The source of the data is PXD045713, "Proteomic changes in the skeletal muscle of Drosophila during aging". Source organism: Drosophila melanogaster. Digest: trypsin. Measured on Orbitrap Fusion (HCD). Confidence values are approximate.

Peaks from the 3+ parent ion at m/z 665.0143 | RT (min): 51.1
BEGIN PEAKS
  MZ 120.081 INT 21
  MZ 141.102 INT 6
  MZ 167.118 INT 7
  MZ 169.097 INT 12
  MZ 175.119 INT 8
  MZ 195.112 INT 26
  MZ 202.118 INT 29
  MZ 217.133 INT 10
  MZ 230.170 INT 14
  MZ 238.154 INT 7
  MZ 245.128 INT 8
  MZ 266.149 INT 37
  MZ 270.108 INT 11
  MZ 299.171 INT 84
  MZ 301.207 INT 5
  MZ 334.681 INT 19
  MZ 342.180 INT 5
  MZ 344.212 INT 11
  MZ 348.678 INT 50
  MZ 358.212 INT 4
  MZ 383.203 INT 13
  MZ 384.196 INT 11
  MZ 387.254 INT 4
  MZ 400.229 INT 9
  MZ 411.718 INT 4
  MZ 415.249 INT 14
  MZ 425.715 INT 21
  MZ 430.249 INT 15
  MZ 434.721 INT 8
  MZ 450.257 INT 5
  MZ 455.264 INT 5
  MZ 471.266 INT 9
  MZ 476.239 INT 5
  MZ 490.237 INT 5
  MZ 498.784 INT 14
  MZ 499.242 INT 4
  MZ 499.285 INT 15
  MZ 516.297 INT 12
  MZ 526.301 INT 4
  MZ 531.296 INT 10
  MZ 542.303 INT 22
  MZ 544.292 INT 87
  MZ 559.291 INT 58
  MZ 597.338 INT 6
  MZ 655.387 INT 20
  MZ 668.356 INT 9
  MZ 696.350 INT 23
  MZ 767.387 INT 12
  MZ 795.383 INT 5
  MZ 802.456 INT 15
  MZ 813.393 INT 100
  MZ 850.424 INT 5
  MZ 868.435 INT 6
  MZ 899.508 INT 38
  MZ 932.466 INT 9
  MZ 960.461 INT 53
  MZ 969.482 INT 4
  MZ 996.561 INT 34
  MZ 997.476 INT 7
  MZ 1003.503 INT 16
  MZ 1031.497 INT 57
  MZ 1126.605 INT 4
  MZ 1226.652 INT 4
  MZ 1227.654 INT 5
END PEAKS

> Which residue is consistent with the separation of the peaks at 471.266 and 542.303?
The difference is 71.037, which corresponds to alanine (A), residue mass 71.037.

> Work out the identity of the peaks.
y1 +R = 175.119, y3 +PQ = 400.229, y4 +A = 471.266, y5 +A = 542.303, y6 +L = 655.387, y7 +F = 802.456, y8 +P = 899.508, y8 2+ = 450.257, y9 +P = 996.561, y9 2+ = 498.784, y11 +TE = 1226.652, b1 +[+229.1629]-A = 301.207, b2 +E = 430.249, b3 +E = 559.291, b4 +H = 696.350, b4 2+ = 348.678, b5 +A = 767.387, b5 2+ = 384.196, b6 +T = 868.435, b6 2+ = 434.721, b7 +E = 997.476, b7 2+ = 499.242, y3-NH3 = 383.203, b6-H2O = 850.424, b6-H2O 2+ = 425.715, b7-H2O 2+ = 490.237, a3 = 531.296, a4 = 668.356, a7 = 969.482, int. PPF = 342.180, int. PFL = 358.212, int. PPFL = 455.264, int. PPFLA = 526.301, int. PPFLAA = 597.338, imm(F) = 120.081, cleaved tag = 230.170, y9 2+ iso1 = 499.285, y11 iso1 = 1227.654

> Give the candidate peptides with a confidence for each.
[+229.1629]-AEEHATEPPFLAAPQR - 99%

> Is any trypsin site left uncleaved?
None were missed.